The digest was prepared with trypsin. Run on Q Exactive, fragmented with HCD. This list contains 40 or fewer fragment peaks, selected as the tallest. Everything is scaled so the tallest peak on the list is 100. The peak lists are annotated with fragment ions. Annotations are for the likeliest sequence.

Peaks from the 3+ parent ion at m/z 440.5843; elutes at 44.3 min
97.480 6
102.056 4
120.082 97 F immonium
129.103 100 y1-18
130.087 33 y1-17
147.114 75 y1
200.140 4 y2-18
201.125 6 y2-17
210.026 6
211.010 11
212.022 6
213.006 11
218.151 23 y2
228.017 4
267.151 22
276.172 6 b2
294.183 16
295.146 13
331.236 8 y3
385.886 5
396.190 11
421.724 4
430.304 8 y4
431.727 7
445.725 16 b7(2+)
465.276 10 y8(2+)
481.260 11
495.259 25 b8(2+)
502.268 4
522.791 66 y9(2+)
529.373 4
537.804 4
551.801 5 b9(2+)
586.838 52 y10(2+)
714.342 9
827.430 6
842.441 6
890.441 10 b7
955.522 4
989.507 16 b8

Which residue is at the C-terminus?
Lysine (K).

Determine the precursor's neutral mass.
Evaluating 3 × (m/z − 1.00728) gives 1318.731 Da.

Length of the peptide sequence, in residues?
Number of residues: 11.

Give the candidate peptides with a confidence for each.
FKDRDDIVIAK
Confidence in the match: 0.99

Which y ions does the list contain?
y1, y2, y3, y4, y8, y9 and y10.

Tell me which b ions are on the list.
b2, b7, b8 and b9.